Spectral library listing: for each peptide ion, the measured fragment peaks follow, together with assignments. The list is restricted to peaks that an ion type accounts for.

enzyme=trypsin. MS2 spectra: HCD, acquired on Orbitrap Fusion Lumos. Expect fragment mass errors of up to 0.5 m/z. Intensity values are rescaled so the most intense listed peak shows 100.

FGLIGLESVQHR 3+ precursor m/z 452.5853
m/z 120.06 intensidad 65 imm(F)
m/z 205.11 intensidad 31 b2
m/z 312.19 intensidad 9 y2
m/z 313.63 intensidad 8 y5++
m/z 318.15 intensidad 20 b3
m/z 369.08 intensidad 12 y6-H2O++
m/z 378.25 intensidad 9 y6++
m/z 434.56 intensidad 10 y7++
m/z 440.02 intensidad 27 y3
m/z 463.12 intensidad 100 y8++
m/z 519.78 intensidad 79 y9++
m/z 576.30 intensidad 30 y10++
m/z 601.14 intensidad 18 b6
m/z 604.90 intensidad 93 y11++
m/z 626.11 intensidad 34 y5
m/z 627.23 intensidad 5 y5 iso1
m/z 755.05 intensidad 20 y6
m/z 756.05 intensidad 8 y6 iso1
m/z 868.15 intensidad 8 y7
m/z 925.24 intensidad 22 y8
m/z 926.28 intensidad 11 y8 iso1
Assignment confidence: confident

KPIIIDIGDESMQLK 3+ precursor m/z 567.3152
m/z 260.17 intensidad 10 y2
m/z 339.22 intensidad 8 b3
m/z 340.81 intensidad 11 b6++
m/z 388.15 intensidad 8 y3
m/z 425.82 intensidad 9 y7++ or b8++
m/z 452.24 intensidad 25 b4
m/z 454.06 intensidad 24 y8++
m/z 510.65 intensidad 12 y9++
m/z 519.21 intensidad 19 y4
m/z 561.39 intensidad 23 prec-H2O+++
m/z 565.29 intensidad 19 b5
m/z 606.35 intensidad 48 y5
m/z 624.98 intensidad 8 y11++
m/z 680.23 intensidad 100 b6
m/z 735.15 intensidad 25 y6
m/z 736.23 intensidad 7 y6 iso1
m/z 793.52 intensidad 35 b7
m/z 850.24 intensidad 50 y7
m/z 890.31 intensidad 8 y8-NH3
m/z 907.14 intensidad 62 y8
m/z 965.45 intensidad 15 b9
Assignment confidence: confident

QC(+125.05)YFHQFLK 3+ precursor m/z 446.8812
m/z 120.05 intensidad 22 imm(F)
m/z 129.05 intensidad 9 y1-H2O
m/z 136.07 intensidad 21 imm(Y)
m/z 147.16 intensidad 11 y1
m/z 260.14 intensidad 6 y2
m/z 334.15 intensidad 9 b4++
m/z 336.82 intensidad 18 y5++
m/z 340.14 intensidad 10 b2-NH3
m/z 403.06 intensidad 10 b5++
m/z 410.19 intensidad 27 y6++
m/z 440.95 intensidad 100 prec-H2O+++
m/z 457.75 intensidad 15 b6-H2O++
m/z 491.78 intensidad 66 y7++
m/z 503.06 intensidad 6 b3-NH3
m/z 531.20 intensidad 22 b7-H2O++
m/z 535.16 intensidad 9 y4
m/z 596.78 intensidad 11 b8++
m/z 605.76 intensidad 15 y8++
Assignment confidence: confident

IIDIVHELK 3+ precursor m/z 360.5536
m/z 110.08 intensidad 6 imm(H)
m/z 129.04 intensidad 14 y1-H2O
m/z 147.16 intensidad 20 y1
m/z 199.19 intensidad 58 a2
m/z 227.16 intensidad 9 b2
m/z 263.60 intensidad 9 y4++
m/z 313.16 intensidad 18 y5++
m/z 342.21 intensidad 14 b3
m/z 369.81 intensidad 30 y6++
m/z 371.14 intensidad 12 y3-H2O
m/z 389.16 intensidad 14 y3
m/z 427.21 intensidad 92 y7++
m/z 437.15 intensidad 3 b4-H2O
m/z 483.67 intensidad 88 y8++
m/z 526.18 intensidad 65 y4
m/z 527.17 intensidad 8 y4 iso1
m/z 625.21 intensidad 100 y5
m/z 626.25 intensidad 10 y5 iso1
m/z 738.17 intensidad 35 y6
m/z 739.24 intensidad 7 y6 iso1
m/z 820.34 intensidad 5 b7
m/z 853.31 intensidad 76 y7
Assignment confidence: confident

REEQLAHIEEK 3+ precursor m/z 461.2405
m/z 147.15 intensidad 20 y1
m/z 276.08 intensidad 22 y2
m/z 328.12 intensidad 24 y5++
m/z 404.92 intensidad 15 y3
m/z 415.17 intensidad 17 b3
m/z 432.76 intensidad 53 b7++
m/z 455.30 intensidad 100 prec-H2O+++
m/z 518.08 intensidad 16 y4
m/z 543.11 intensidad 31 b4
m/z 553.60 intensidad 63 b9++
m/z 618.16 intensidad 29 b10++
m/z 655.20 intensidad 33 y5
m/z 727.11 intensidad 24 b6
m/z 728.01 intensidad 8 b6 iso1
Assignment confidence: confident